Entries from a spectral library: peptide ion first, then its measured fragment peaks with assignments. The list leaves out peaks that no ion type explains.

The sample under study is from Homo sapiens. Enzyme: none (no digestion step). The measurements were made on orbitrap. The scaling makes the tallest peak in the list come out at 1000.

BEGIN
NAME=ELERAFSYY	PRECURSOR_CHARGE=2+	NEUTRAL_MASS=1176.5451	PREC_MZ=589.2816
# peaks
{84.043, 32} E-H2O immonium
{86.097, 149} L/I immonium
{102.055, 55} a1
{112.087, 12} R-NH3 immonium
{120.081, 107} F immonium
{136.076, 1000} Y immonium
{182.081, 406} y1
{215.139, 81} a2
{223.108, 105} internal SY-CO
{225.123, 14} b2-H2O
{243.134, 19} b2
{251.103, 42} internal SY
{345.144, 89} y2
{408.212, 10} b7-H2O(2+)
{510.267, 25} b4-H2O
{528.275, 25} b4
{571.318, 12} a5
{581.301, 52} b5-H2O
{599.318, 15} b5
{728.367, 88} b6-H2O
{746.391, 82} b6
{805.421, 84} a7
{815.401, 335} b7-H2O
{833.414, 330} b7
{935.433, 79} y7
{968.481, 353} a8
{978.467, 90} b8-H2O
{996.469, 179} b8
END
Estimated probability: 99%

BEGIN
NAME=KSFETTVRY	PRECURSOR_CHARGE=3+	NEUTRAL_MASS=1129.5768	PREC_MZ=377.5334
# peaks
{84.081, 1000} K-NH3 immonium
{102.055, 321} E immonium
{112.087, 25} R-NH3 immonium
{120.081, 221} F immonium
{136.076, 237} Y immonium
{182.081, 49} y1
{199.108, 33} b2-NH3
{207.113, 380} internal SF-CO
{216.134, 50} b2
{235.108, 148} internal SF
{249.123, 41} internal FE-CO
{256.177, 38} internal VR
{277.117, 34} internal FE
{321.153, 104} y2-NH3
{338.181, 320} y2
{345.189, 26} b3-H2O
{346.176, 51} b3-NH3
{363.202, 133} b3
{437.250, 799} y3
{474.233, 84} b4-H2O
{492.242, 103} b4
{538.297, 667} y4
{575.276, 110} b5-H2O
{639.341, 164} y5
{750.381, 35} y6-H2O
END
Estimated probability: 99%

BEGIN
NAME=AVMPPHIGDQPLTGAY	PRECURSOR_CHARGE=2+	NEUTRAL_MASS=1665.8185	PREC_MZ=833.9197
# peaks
{136.076, 384} Y immonium
{143.118, 372} a2
{159.077, 161} internal TG
{171.113, 568} b2
{182.081, 785} y1
{183.150, 55} internal PL-CO
{187.144, 28} internal LT-CO
{197.129, 35} internal LT-H2O
{211.144, 33} internal PL
{215.139, 27} internal LT
{226.119, 30} internal QP
{230.114, 447} internal TGA
{253.119, 311} y2
{294.181, 81} internal PLT-H2O
{302.154, 36} b3
{312.192, 86} internal PLT
{411.188, 101} y4
{445.256, 64} internal PPHI
{454.231, 50} internal DQPL
{617.303, 94} internal PPHIGD
{621.324, 123} y6
{633.322, 31} b6
{918.456, 93} b9
{1046.509, 1000} b10
{1171.573, 109} y11
{1256.639, 469} b12
{1365.675, 402} y13
{1414.717, 35} b14
END
Estimated probability: 99%

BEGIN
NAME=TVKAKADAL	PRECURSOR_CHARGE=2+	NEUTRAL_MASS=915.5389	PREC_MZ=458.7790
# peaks
{72.081, 118} V immonium
{74.061, 64} a1
{84.082, 313} K-NH3 immonium
{86.097, 463} L/I immonium
{88.040, 17} D immonium
{132.102, 151} y1
{173.129, 1000} a2
{187.072, 30} internal AD
{200.140, 34} internal KA
{201.124, 160} b2
{203.139, 66} y2
{328.236, 30} internal KAK
{386.206, 54} internal AKAD
{400.258, 24} b4
{449.770, 26} precursor-H2O(2+)
{517.303, 63} y5
{588.338, 219} y6
{698.421, 34} y7-H2O
{699.403, 75} y7-NH3
{714.417, 74} b7
{716.431, 680} y7
END
Estimated probability: 99%